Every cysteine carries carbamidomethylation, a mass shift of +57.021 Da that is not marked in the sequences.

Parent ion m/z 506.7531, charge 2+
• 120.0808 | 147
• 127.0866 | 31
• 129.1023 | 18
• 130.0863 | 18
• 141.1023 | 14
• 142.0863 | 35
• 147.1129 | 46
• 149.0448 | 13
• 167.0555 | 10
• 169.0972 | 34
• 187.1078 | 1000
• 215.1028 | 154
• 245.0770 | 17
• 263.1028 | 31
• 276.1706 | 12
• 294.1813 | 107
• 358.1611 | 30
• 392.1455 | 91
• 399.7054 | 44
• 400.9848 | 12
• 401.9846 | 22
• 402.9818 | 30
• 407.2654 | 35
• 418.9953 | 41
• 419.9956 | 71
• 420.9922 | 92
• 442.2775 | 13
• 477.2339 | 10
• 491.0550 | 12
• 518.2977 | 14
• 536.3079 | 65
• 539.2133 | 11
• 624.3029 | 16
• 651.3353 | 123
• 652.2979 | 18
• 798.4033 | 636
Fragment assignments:
y1	147.1129
y2	294.1813
y3	407.2654
y4	536.3079
y5	651.3353
y6	798.4033
y6²⁺	399.7054
b2	215.1028
y1-H2O	129.1023
y1-NH3	130.0863
y2-H2O	276.1706
y4-H2O	518.2977
a2	187.1078
internal DE	245.0770
internal FD	263.1028
internal DEL	358.1611
internal FDE	392.1455
F immonium	120.0808
Assignment: DVFDELFK (very high, 99%)
PTMs: none
Molecular formula: C48H69N9O15
Cleavages seen: 6 of 7
Source protein: Gamma-parvin (PARVG, Q9HBI0)
Position in protein: 196-203
Taxon: Homo sapiens
Precursor neutral mass: 1011.492 Da

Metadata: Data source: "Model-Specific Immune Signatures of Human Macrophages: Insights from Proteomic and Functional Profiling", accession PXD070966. Material from Homo sapiens was analysed. Sample conditions: material: PBMC-derived macrophages; treatment: untreated; time: 48 h; medium: RPMI-1640 with 5% human serum and M-CSF. Protein cleavage by trypsin. Fragmentation was carried out by HCD, with Orbitrap Exploris 480 as the instrument.